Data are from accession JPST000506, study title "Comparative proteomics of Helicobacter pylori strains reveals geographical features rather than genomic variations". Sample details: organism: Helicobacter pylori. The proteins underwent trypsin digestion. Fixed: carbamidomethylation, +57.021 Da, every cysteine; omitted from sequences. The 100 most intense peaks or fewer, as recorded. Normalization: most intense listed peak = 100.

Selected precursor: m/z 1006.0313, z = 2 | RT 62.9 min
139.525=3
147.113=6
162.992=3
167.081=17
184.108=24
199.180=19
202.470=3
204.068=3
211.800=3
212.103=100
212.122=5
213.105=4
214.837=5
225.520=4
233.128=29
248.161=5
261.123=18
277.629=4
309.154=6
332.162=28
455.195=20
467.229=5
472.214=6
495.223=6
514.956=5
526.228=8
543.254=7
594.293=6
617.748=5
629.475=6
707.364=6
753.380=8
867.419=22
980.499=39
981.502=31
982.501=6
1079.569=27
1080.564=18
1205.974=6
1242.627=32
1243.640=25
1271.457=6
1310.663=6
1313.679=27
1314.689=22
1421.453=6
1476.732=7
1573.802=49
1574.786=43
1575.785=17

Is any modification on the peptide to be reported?
No, nothing to report.

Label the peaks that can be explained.
1573.802 [y13], 980.499 [y8], 1242.627 [y10], 981.502 [y8 13C], 332.162 [PYA internal], 1313.679 [y11], 1079.569 [y9], 1243.640 [y10 13C], 867.419 [y7], 1314.689 [y11 13C], 199.180 [a2], 1080.564 [y9 13C], 753.380 [y6], 543.254 [PNPYA internal], 1476.732 [y12], 982.501 [y8 13C2], 309.154 [PNP internal], 147.113 [y1], 594.293 [PYAYV internal], 495.223 [PYAY internal], 248.161 [y2]

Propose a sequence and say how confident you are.
LLPNPYAYVLNQETFTK (secure)